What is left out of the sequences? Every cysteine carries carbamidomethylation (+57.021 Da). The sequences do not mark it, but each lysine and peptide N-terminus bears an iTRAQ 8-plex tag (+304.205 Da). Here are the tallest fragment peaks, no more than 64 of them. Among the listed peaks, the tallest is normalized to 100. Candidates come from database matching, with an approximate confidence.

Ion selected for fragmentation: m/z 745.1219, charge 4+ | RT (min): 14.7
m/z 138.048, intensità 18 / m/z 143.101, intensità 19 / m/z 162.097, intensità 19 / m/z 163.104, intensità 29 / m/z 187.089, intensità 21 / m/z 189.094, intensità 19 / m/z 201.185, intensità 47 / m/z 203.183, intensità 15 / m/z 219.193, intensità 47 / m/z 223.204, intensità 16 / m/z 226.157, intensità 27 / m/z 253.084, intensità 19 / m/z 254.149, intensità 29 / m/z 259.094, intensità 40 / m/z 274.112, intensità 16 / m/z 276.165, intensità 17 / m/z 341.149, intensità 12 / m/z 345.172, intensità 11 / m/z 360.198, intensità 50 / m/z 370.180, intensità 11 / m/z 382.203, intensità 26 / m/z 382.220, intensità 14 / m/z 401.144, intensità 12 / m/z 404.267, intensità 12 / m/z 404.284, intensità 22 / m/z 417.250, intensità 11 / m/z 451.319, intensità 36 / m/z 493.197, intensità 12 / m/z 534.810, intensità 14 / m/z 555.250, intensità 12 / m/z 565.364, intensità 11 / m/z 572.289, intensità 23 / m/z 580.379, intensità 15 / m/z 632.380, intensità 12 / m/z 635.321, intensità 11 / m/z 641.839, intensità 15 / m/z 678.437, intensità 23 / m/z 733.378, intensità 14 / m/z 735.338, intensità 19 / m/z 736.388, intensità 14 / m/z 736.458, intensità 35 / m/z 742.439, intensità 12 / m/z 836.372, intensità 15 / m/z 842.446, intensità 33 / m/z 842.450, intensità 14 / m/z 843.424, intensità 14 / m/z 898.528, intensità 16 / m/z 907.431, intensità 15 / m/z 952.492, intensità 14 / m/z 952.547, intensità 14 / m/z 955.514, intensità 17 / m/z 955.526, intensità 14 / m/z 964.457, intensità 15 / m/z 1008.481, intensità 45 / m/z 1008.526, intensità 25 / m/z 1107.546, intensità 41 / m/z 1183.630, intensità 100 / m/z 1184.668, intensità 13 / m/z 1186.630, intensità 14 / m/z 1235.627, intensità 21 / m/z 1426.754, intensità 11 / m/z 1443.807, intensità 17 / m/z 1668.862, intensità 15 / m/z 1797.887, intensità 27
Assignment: REHDLLDVSGQNEEVSEGVEK, probability 90%
Elemental formula: C111[13C]14H205N35[15N]2O46
Explained intensity: 21%
Order taken from the database: R1-D4, V8-G10, Q11-N12, E14-E17, G18-E20
Fragment assignments: 451.319 = y1, 534.810 = b6^2+, 736.458 = y4, 842.446 = b4, 955.526 = b5, 1183.630 = b7, 1426.754 = b10, 1668.862 = b12, 1797.887 = b13

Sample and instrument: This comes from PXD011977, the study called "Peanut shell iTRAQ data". Taxon: Arachis hypogaea. Conditions of this sample: run type: fraction series; material: shell; extract: high-pH reversed-phase peptide fraction; itraq channels: mixed treatment conditions. Digestion: trypsin. Source instrument: TripleTOF 5600.